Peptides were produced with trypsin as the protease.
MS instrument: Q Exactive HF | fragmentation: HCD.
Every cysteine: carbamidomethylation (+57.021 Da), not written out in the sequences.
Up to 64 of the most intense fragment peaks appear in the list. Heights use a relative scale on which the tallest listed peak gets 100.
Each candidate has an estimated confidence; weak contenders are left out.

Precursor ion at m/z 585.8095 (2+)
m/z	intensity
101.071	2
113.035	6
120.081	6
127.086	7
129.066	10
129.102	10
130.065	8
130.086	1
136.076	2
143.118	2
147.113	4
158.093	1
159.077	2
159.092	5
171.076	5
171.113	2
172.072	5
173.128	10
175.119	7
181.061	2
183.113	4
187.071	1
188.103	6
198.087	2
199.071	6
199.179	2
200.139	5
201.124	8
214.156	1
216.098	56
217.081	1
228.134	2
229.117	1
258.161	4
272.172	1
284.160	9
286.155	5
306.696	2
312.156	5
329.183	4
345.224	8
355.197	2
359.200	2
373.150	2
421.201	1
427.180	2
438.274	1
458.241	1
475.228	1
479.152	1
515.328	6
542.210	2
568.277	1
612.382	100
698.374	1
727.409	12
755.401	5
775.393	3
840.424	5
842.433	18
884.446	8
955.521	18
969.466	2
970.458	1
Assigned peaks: 175.12 y1, 345.22 y3, 515.33 y5, 612.38 y6, 306.70 y6++, 727.41 y7, 842.43 y8, 955.52 y9, 216.10 b2, 329.18 b3, 158.09 y1-NH3, 198.09 b2-H2O, 199.07 b2-NH3, 312.16 b3-NH3, 427.18 b4-NH3, 542.21 b5-NH3, 188.10 a2, 143.12 int(GI-CO), 171.11 int(GI), 200.14 int(NL-CO), 201.12 int(LD-CO), 228.13 int(NL), 229.12 int(LD), 438.27 int(PGIGL)
Matches: {"TNLDDPGIGLR": "99%"}
Mods: none
Formula: C49H83N15O18
Mass error: +0.3 ppm
Observed mass: 1169.604 Da
Residues whose order the peaks leave open: T1-N2, G7-I8, G9-L10